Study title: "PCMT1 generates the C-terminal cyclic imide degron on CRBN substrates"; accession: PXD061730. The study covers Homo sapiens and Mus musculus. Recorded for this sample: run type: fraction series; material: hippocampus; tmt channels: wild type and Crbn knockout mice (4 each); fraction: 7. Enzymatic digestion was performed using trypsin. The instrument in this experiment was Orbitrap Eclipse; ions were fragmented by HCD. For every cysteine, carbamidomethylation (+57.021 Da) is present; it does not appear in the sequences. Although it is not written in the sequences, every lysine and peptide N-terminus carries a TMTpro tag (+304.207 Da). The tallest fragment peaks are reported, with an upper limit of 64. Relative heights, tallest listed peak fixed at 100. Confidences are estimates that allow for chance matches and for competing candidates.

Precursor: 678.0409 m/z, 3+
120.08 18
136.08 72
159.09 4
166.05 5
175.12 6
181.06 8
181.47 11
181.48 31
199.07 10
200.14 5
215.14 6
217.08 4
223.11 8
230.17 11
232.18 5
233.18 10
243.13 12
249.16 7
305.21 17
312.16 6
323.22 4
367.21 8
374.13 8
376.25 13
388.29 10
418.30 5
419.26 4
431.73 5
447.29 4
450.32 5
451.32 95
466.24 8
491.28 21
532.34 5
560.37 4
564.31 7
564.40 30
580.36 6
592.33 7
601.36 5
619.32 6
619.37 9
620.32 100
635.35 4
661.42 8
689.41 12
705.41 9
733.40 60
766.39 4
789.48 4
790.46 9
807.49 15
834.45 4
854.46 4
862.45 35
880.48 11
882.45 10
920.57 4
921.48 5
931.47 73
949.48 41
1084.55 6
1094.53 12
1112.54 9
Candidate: ADEIESYLENLK (99%)
Monoisotopic mass: 2031.1021 Da
Precursor error: -0.6 ppm
Source protein: Transmembrane protein 87A (Tmem87a, Q8BXN9)
Residues: 98-109
Protein's organism: Mus musculus
Residues the ladder does not order: E9-N10
Assignments:
120.08 18 ?
136.08 72 immonium Y
159.09 4 ?
166.05 5 ?
175.12 6 ?
181.06 8 ?
181.47 11 ?
181.48 31 ?
199.07 10 int(ES-H2O)
200.14 5 ?
215.14 6 int(EI-CO)
217.08 4 int(ES)
223.11 8 ?
230.17 11 ?
232.18 5 ?
233.18 10 ?
243.13 12 int(EI)
249.16 7 ?
305.21 17 tag ion
312.16 6 ?
323.22 4 ?
367.21 8 ?
374.13 8 ?
376.25 13 b1
388.29 10 ?
418.30 5 ?
419.26 4 ?
431.73 5 ?
447.29 4 ?
450.32 5 ?
451.32 95 y1
466.24 8 ?
491.28 21 b2
532.34 5 ?
560.37 4 ?
564.31 7 ?
564.40 30 y2
580.36 6 ?
592.33 7 a3
601.36 5 ?
619.32 6 ?
619.37 9 ?
620.32 100 b3
635.35 4 ?
661.42 8 y3-NH3
689.41 12 ?
705.41 9 a4
733.40 60 b4
766.39 4 ?
789.48 4 y4-H2O
790.46 9 y4-NH3
807.49 15 y4
834.45 4 a5
854.46 4 ?
862.45 35 b5
880.48 11 ?
882.45 10 ?
920.57 4 y5
921.48 5 a6
931.47 73 b6-H2O
949.48 41 b6
1084.55 6 a7
1094.53 12 b7-H2O
1112.54 9 b7